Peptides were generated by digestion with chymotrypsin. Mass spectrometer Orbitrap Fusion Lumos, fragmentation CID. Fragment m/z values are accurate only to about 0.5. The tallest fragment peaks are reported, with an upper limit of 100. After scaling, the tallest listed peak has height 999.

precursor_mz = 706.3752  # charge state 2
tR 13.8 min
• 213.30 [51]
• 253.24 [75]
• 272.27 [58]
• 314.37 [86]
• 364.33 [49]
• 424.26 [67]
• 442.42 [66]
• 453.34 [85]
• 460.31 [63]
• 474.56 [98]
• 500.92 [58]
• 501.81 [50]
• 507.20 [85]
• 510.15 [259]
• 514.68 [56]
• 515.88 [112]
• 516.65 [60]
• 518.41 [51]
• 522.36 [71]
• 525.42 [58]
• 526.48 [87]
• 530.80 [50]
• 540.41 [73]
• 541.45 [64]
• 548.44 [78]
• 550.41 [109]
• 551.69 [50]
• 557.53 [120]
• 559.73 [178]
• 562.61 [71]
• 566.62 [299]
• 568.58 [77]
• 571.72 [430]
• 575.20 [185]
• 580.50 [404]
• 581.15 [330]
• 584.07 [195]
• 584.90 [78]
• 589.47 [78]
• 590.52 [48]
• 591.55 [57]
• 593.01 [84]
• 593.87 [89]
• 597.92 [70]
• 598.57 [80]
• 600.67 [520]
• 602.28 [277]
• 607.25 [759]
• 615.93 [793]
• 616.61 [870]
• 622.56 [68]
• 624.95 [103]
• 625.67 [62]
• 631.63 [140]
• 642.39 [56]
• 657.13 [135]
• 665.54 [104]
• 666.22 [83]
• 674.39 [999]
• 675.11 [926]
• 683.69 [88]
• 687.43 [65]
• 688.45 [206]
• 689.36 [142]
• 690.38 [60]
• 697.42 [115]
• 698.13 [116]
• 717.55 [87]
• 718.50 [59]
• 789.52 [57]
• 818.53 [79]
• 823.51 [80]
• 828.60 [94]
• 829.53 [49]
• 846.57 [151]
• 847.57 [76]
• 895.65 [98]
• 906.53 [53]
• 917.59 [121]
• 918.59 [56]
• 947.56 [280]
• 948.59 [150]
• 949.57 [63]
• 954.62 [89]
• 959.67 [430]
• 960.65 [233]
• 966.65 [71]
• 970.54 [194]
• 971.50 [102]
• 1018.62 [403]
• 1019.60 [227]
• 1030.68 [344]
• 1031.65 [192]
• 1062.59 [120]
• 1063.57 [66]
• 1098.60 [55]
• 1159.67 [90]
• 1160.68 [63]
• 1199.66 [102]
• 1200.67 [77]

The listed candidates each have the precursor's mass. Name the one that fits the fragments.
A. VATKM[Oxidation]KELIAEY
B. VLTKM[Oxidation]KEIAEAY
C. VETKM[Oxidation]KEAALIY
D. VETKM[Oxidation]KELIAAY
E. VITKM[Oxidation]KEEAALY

B; VLTKM[Oxidation]KEIAEAY. Per candidate, the matched b and y ions number 9 for A, 21 for B, 6 for C, 8 for D and 15 for E.

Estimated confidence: very strong, 99%
Explained peaks: y2 = 253.24, y4 = 453.34, y7 = 823.51, y8 = 970.54, y9 = 1098.60, y10 = 1199.66, y10++ = 600.67, y11++ = 657.13, b2 = 213.30, b3 = 314.37, b4 = 442.42, b5 = 589.47, b6 = 717.55, b7 = 846.57, b8 = 959.67, b9 = 1030.68, b9++ = 515.88, b10 = 1159.67, b10++ = 580.50, b11++ = 615.93, y3-H2O = 364.33, y5-H2O = 548.44, b7-H2O = 828.60, a7 = 818.53, prec-H2O++ = 697.42, b7 isotope = 847.57, b8 isotope = 960.65, y8 isotope = 971.50, b9 isotope = 1031.65, b10 isotope = 1160.68, y10 isotope = 1200.67